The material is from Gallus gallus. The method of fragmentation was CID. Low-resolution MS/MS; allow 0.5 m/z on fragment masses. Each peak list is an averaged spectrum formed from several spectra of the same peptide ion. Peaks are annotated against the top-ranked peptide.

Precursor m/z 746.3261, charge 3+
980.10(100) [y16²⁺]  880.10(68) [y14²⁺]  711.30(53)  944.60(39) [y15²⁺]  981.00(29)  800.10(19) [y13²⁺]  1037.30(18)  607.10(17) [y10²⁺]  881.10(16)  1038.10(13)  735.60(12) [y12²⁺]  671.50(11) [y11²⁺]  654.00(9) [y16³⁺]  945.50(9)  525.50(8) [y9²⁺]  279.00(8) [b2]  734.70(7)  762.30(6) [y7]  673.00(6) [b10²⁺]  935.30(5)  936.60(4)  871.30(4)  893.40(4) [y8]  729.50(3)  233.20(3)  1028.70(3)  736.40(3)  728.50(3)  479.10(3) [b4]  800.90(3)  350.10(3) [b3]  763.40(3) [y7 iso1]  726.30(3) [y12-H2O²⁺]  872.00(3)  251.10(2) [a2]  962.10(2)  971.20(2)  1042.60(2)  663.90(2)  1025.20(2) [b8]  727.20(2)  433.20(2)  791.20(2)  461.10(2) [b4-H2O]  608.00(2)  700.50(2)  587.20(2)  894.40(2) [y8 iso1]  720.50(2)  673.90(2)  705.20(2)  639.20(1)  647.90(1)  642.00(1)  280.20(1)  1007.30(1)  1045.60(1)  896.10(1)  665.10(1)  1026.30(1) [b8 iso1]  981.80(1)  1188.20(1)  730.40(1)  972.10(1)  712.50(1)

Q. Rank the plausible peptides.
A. YDAEC[Carbamidomethyl]EQEYRMPNGYLAK
Match probability: 0.99

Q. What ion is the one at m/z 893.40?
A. Ion y8 is the peak at m/z 893.40: the last 8 residues (MPNGYLAK), charge 1+.